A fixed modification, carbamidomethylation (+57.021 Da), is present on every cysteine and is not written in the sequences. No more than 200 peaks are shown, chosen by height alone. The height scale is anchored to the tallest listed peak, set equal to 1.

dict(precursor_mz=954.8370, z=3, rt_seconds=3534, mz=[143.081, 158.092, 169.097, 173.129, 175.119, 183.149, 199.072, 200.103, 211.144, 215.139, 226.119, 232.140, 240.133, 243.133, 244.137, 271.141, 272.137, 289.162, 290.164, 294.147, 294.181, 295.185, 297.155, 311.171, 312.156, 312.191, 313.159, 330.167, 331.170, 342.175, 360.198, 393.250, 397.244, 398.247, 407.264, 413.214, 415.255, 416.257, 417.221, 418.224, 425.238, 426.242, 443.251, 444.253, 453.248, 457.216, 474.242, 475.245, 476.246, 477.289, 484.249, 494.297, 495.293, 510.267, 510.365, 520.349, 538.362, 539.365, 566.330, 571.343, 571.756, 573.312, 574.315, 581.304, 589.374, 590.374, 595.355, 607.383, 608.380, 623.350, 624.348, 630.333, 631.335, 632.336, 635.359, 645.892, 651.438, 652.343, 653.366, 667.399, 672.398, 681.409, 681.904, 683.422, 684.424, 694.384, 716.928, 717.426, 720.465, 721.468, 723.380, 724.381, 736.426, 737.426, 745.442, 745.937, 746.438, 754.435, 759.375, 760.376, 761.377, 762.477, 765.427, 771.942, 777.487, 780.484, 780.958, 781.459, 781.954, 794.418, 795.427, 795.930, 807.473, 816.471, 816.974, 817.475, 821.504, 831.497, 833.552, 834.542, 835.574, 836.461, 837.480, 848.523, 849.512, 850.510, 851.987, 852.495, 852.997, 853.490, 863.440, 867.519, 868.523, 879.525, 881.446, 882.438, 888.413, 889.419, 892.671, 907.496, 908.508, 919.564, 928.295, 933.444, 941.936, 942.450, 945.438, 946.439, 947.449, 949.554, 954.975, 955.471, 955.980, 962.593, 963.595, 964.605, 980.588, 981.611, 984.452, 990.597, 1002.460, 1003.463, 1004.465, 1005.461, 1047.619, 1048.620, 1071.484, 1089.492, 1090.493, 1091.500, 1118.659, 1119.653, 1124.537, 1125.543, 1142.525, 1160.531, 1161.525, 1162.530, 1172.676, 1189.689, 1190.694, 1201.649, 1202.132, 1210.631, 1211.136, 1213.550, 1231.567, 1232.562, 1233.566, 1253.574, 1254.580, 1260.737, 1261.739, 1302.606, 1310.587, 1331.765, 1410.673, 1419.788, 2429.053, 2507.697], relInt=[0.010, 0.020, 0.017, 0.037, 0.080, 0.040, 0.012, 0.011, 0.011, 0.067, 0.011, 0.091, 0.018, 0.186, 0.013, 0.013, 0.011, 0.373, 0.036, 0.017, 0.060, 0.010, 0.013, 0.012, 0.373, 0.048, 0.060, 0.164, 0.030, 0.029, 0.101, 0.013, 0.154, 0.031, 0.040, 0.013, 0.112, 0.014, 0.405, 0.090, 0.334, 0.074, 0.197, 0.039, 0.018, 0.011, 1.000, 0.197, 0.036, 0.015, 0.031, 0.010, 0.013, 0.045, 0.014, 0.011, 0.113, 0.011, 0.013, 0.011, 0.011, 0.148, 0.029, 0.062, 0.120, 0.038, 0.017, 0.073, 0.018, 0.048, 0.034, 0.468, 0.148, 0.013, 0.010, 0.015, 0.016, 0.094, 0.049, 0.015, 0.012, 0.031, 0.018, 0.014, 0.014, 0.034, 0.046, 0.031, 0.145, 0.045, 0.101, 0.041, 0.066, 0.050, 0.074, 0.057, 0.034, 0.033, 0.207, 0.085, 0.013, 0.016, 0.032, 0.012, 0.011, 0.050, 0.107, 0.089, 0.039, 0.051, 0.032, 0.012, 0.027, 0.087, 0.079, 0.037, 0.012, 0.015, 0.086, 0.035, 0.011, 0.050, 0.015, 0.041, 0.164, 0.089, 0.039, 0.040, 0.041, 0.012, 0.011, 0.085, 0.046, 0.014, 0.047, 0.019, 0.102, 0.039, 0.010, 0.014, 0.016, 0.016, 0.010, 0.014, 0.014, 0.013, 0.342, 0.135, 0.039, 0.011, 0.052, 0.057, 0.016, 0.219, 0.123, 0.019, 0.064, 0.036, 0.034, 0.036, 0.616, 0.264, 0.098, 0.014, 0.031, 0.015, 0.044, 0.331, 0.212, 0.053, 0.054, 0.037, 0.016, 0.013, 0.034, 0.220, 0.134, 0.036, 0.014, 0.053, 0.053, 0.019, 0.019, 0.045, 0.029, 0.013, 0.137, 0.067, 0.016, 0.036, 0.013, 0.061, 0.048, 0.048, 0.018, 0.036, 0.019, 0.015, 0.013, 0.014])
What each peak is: internal-AA = 143.081, y1-NH3 = 158.092, internal-PA = 169.097, y1 = 175.119, internal-IP-CO = 183.149, internal-AAG = 200.103, internal-IP = 211.144, a2 = 215.139, y2 = 232.140, internal-PAA = 240.133, b2 = 243.133, b2 isotope = 244.137, internal-AAAG = 271.141, y3-NH3 = 272.137, y3 = 289.162, y3 isotope = 290.164, internal-PLT-H2O = 294.181, internal-PLT-H2O isotope = 295.185, internal-PAAA = 311.171, b3-H2O = 312.156, internal-PLT = 312.191, b3-H2O isotope = 313.159, b3 = 330.167, b3 isotope = 331.170, y4 = 360.198, a4 = 415.255, a4 isotope = 416.257, y5 = 417.221, y5 isotope = 418.224, b4-H2O = 425.238, b4-H2O isotope = 426.242, b4 = 443.251, b4 isotope = 444.253, internal-PAAAAA = 453.248, y6-NH3 = 457.216, y6 = 474.242, y6 isotope = 475.245, y6 2nd isotope = 476.246, internal-PLTLL = 538.362, internal-PLTLL isotope = 539.365, y7 = 573.312, y7 isotope = 574.315, y8 = 630.333, y8 isotope = 631.335, y8 2nd isotope = 632.336, b7-H2O = 736.426, b7-H2O isotope = 737.426, b7 = 754.435, y9 = 759.375, y9 isotope = 760.376, y9 2nd isotope = 761.377, b8-H2O = 849.512, b8-H2O isotope = 850.510, b8 = 867.519, b8 isotope = 868.523, y10 = 888.413, y10 isotope = 889.419, y24-NH3++ = 933.444, y11 = 945.438, y11 isotope = 946.439, y11 2nd isotope = 947.449, b9-H2O = 962.593, b9-H2O isotope = 963.595, b9-H2O 2nd isotope = 964.605, y12-H2O = 984.452, y12 = 1002.460, y12 isotope = 1003.463, y12 2nd isotope = 1004.465, y12 3rd isotope = 1005.461, y13-H2O = 1071.484, y13 = 1089.492, y13 isotope = 1090.493, y13 2nd isotope = 1091.500, y14-H2O = 1142.525, y14 = 1160.531, y14 isotope = 1161.525, y14 2nd isotope = 1162.530, y29++ = 1210.631, y29++ isotope = 1211.136, y15-H2O = 1213.550, y15 = 1231.567, y15 isotope = 1232.562, y15 2nd isotope = 1233.566, y16 = 1302.606
Possible sequences:
1) LESIPLTLLPAAAAAGAAAASGGEEGVGGAGGR (confidence 99%)
Chemical formula: C122H204N36O43; Calculated mass: 2861.4883 Da; Bonds covered: 21 of 32; From protein: Exocyst complex component 8 (EXOC8, Q8IYI6); Species: Homo sapiens; Stretches of unproven order: L1-E2, P5-T7, L9-A17

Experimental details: The biological source of the sample is Homo sapiens. Ion dissociation was performed by HCD.